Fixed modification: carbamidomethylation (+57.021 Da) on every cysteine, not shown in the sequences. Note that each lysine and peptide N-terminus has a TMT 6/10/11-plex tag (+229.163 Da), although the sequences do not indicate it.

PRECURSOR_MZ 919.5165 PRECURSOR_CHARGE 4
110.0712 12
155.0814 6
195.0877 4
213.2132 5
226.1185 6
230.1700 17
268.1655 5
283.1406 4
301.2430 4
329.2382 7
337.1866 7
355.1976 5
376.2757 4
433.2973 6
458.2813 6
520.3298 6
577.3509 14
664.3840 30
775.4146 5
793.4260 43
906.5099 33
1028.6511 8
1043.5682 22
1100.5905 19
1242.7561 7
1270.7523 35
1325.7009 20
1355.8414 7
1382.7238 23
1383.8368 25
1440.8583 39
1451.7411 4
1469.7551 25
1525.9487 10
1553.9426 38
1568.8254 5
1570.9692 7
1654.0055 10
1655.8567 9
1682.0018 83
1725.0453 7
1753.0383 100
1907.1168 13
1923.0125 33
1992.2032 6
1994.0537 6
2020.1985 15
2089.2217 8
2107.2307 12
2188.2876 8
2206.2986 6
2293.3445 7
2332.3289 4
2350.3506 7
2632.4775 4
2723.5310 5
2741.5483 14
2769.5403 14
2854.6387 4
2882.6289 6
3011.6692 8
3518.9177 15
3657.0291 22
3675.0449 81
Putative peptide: VEGGVKGGQIGLQAPGLSVSGPQGHLESGSGK [99%]
Mods: only the fixed ones; Formula: C151[13C]12H271N42[15N]3O50; Calculated mass: 3674.0360 Da; Matched intensity: 94%; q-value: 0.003
Annotation:
110.0712 12 "imm H"
155.0814 6 "internal PG"
195.0877 4 "internal GH"
213.2132 5 "unknown"
226.1185 6 "internal PQ"
230.1700 17 "cleaved tag"
268.1655 5 "internal PGL"
283.1406 4 "internal GPQ"
301.2430 4 "a1"
329.2382 7 "b1"
337.1866 7 "unknown"
355.1976 5 "internal PGLS"
376.2757 4 "y1"
433.2973 6 "y2"
458.2813 6 "b2"
520.3298 6 "y3"
577.3509 14 "y4"
664.3840 30 "y5"
775.4146 5 "y6-18"
793.4260 43 "y6"
906.5099 33 "y7"
1028.6511 8 "b6"
1043.5682 22 "y8"
1100.5905 19 "y9"
1242.7561 7 "a9"
1270.7523 35 "b9"
1325.7009 20 "y11"
1355.8414 7 "a10"
1382.7238 23 "y12"
1383.8368 25 "b10"
1440.8583 39 "b11"
1451.7411 4 "y13-18"
1469.7551 25 "y13"
1525.9487 10 "a12"
1553.9426 38 "b12"
1568.8254 5 "y14"
1570.9692 7 "unknown"
1654.0055 10 "a13"
1655.8567 9 "y15"
1682.0018 83 "b13"
1725.0453 7 "a14"
1753.0383 100 "b14"
1907.1168 13 "b16"
1923.0125 33 "y18"
1992.2032 6 "a17"
1994.0537 6 "y19"
2020.1985 15 "b17"
2089.2217 8 "b18-18"
2107.2307 12 "b18"
2188.2876 8 "b19-18"
2206.2986 6 "b19"
2293.3445 7 "b20"
2332.3289 4 "b21-18"
2350.3506 7 "b21"
2632.4775 4 "b24"
2723.5310 5 "unknown"
2741.5483 14 "a25"
2769.5403 14 "b25"
2854.6387 4 "a26"
2882.6289 6 "b26"
3011.6692 8 "b27"
3518.9177 15 "unknown"
3657.0291 22 "unknown"
3675.0449 81 "precursor"

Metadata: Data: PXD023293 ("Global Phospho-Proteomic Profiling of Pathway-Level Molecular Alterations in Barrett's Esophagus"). The sample was obtained from Homo sapiens. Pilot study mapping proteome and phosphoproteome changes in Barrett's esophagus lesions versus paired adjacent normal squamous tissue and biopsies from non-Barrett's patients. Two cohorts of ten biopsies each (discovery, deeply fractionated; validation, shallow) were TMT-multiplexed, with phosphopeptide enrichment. Experimental condition: material: esophageal biopsy; multiplexed: Barrett's esophagus, paired adjacent normal and non-Barrett's control biopsies. Protease used: trypsin. Which instrument? Q Exactive HF-X. Fragment m/z values are singly charged equivalents where a charge could be assigned, and as recorded otherwise.